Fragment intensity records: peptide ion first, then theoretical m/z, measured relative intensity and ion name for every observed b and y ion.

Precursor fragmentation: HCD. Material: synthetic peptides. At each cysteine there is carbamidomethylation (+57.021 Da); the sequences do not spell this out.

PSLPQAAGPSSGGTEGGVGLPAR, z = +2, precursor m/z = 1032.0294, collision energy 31
- 175.119  9% = y1
- 185.092  20% = b2
- 246.156  1% = y2
- 298.176  12% = b3
- 343.209  39% = y3
- 395.229  5% = b4
- 456.293  4% = y4
- 513.314  18% = y5
- 523.287  10% = b5
- 594.325  14% = b6
- 612.383  3% = y6
- 665.362  12% = b7
- 669.404  4% = y7
- 671.341  4% = y15(2+)
- 699.852  4% = y16(2+)
- 722.383  7% = b8
- 726.426  20% = y8
- 735.371  3% = y17(2+)
- 770.889  3% = y18(2+)
- 834.919  2% = y19(2+)
- 855.468  5% = y9
- 883.445  79% = y20(2+)
- 939.987  8% = y21(2+)
- 956.516  4% = y10
- 993.500  2% = b11
- 1013.537  9% = y11
- 1070.559  23% = y12
- 1157.591  14% = y13
- 1244.623  6% = y14
- 1341.676  59% = y15
- 1398.697  100% = y16
- 1451.676  1% = b17
- 1469.734  57% = y17
- 1540.771  31% = y18
- 1550.745  1% = b18
- 1668.830  5% = y19
- 1765.883  14% = y20

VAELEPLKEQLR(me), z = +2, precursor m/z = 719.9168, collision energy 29
- 171.113  12% = b2
- 189.135  8% = y1
- 300.155  31% = b3
- 413.239  11% = b4
- 430.277  2% = y3
- 449.279  20% = y7(2+)
- 513.801  4% = y8(2+)
- 542.282  10% = b5
- 559.320  8% = y4
- 570.343  15% = y9(2+)
- 625.853  6% = b11(2+)
- 634.864  17% = y10(2+)
- 670.383  18% = y11(2+)
- 687.415  2% = y5
- 800.499  2% = y6
- 897.552  100% = y7
- 1026.594  25% = y8
- 1139.678  9% = y9
- 1250.699  1% = b11
- 1268.721  2% = y10

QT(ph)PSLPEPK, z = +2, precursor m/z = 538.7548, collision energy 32
- 147.113  10% = y1
- 244.166  100% = y2
- 310.080  15% = b2
- 373.208  3% = y3
- 384.219  22% = y7(2+)
- 470.261  67% = y4
- 583.345  14% = y5
- 670.377  18% = y6
- 767.430  54% = y7

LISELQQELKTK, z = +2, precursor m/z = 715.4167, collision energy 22
- 147.113  7% = y1
- 227.175  24% = b2
- 248.160  22% = y2
- 314.207  5% = b3
- 376.255  12% = y3
- 443.250  10% = b4
- 489.340  10% = y4
- 494.295  2% = y8(2+)
- 556.334  8% = b5
- 558.817  7% = y9(2+)
- 602.333  100% = y10(2+)
- 618.382  6% = y5
- 642.364  3% = b11(2+)
- 658.875  14% = y11(2+)
- 684.393  6% = b6
- 746.441  12% = y6
- 812.451  3% = b7
- 874.499  20% = y7
- 941.494  10% = b8
- 987.583  13% = y8
- 1054.578  6% = b9
- 1116.626  5% = y9
- 1182.673  6% = b10
- 1203.658  46% = y10
- 1283.721  6% = b11

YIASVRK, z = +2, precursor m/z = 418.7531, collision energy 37
- 147.113  35% = y1
- 277.155  8% = b2
- 280.679  2% = y5(2+)
- 303.214  3% = y2
- 402.282  1% = y3
- 489.314  19% = y4
- 560.352  100% = y5
- 673.436  16% = y6

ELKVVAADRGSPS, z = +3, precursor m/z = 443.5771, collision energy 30
- 106.050  12% = y1
- 203.103  100% = y2
- 243.134  7% = b2
- 290.135  2% = y3
- 345.164  2% = y7(2+)
- 371.229  10% = b3
- 470.297  30% = b4
- 491.788  2% = b9(2+)
- 503.257  11% = y5
- 520.298  8% = b10(2+)
- 543.799  2% = y11(2+)
- 563.814  55% = b11(2+)
- 569.366  13% = b5
- 612.341  6% = b12(2+)
- 618.284  35% = y6
- 640.403  6% = b6
- 689.321  59% = y7
- 760.358  36% = y8
- 859.427  5% = y9

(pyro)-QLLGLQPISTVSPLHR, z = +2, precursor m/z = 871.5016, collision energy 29
- 175.119  5% = y1
- 312.178  3% = y2
- 338.207  16% = b3
- 395.229  58% = b4
- 508.313  28% = b5
- 522.315  11% = y4
- 553.819  14% = y10(2+)
- 609.347  23% = y5
- 617.849  4% = y11(2+)
- 636.372  8% = b6
- 702.902  3% = y13(2+)
- 708.415  4% = y6
- 733.424  2% = b7
- 759.444  2% = y14(2+)
- 809.463  8% = y7
- 896.495  22% = y8
- 1009.579  4% = y9
- 1106.632  100% = y10
- 1234.690  11% = y11

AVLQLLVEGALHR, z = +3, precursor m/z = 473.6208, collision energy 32
- 171.113  49% = b2
- 175.119  21% = y1
- 213.135  2% = y3(2+)
- 248.653  2% = y4(2+)
- 277.164  7% = y5(2+)
- 284.197  8% = b3
- 312.178  17% = y2
- 341.685  5% = y6(2+)
- 391.219  16% = y7(2+)
- 412.255  6% = b4
- 425.262  17% = y3
- 447.761  9% = y8(2+)
- 496.299  9% = y4
- 504.303  14% = y9(2+)
- 525.340  7% = b5
- 553.320  77% = y5
- 568.333  4% = y10(2+)
- 624.875  6% = y11(2+)
- 638.424  3% = b6
- 682.363  100% = y6
- 781.432  83% = y7
- 894.516  51% = y8
- 1007.600  39% = y9

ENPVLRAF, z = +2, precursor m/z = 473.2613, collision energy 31
- 166.086  10% = y1
- 244.093  9% = b2
- 351.719  50% = y6(2+)
- 393.224  13% = y3
- 506.309  63% = y4
- 605.377  37% = y5
- 702.430  100% = y6

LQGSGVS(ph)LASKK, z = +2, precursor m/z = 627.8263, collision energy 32
- 147.113  23% = y1
- 242.150  100% = b2
- 275.208  9% = y2
- 299.171  20% = b3
- 362.240  21% = y3
- 386.203  4% = b4
- 433.277  22% = y4
- 507.255  14% = y10(2+)
- 546.361  12% = y5
- 713.359  10% = y6
- 869.449  10% = y8
- 956.481  9% = y9
- 1013.503  71% = y10

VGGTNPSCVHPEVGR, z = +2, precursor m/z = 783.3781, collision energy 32
- 157.097  4% = b2
- 175.119  5% = y1
- 214.119  5% = b3
- 232.140  12% = y2
- 315.166  2% = b4
- 331.209  12% = y3
- 397.219  2% = y7(2+)
- 429.209  4% = b5
- 460.251  4% = y4
- 477.235  3% = y8(2+)
- 520.751  5% = y9(2+)
- 557.304  100% = y5
- 569.277  39% = y10(2+)
- 626.299  10% = y11(2+)
- 676.822  4% = y12(2+)
- 694.363  43% = y6
- 705.333  4% = y13(2+)
- 733.844  6% = y14(2+)
- 773.325  3% = b8
- 793.432  14% = y7
- 872.393  4% = b9
- 953.462  15% = y8
- 1009.452  15% = b10
- 1040.494  19% = y9
- 1137.547  94% = y10
- 1235.547  4% = b12
- 1251.590  11% = y11
- 1334.616  4% = b13

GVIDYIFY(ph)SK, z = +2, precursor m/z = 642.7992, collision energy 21
- 147.113  3% = y1
- 157.097  27% = b2
- 234.145  10% = y2
- 270.181  30% = b3
- 385.208  24% = b4
- 450.699  4% = y6(2+)
- 477.174  29% = y3
- 548.271  37% = b5
- 564.754  89% = y8(2+)
- 624.243  81% = y4
- 661.356  28% = b6
- 737.327  69% = y5
- 808.424  9% = b7
- 900.390  55% = y6
- 1015.417  100% = y7
- 1051.454  6% = b8
- 1128.501  36% = y8

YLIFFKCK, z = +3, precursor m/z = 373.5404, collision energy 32
- 147.113  7% = y1
- 277.155  9% = b2
- 291.657  4% = y4(2+)
- 307.143  100% = y2
- 365.191  27% = y5(2+)
- 390.239  1% = b3
- 421.733  9% = y6(2+)
- 435.238  41% = y3
- 478.275  2% = y7(2+)
- 582.307  50% = y4
- 729.375  65% = y5
- 842.459  7% = y6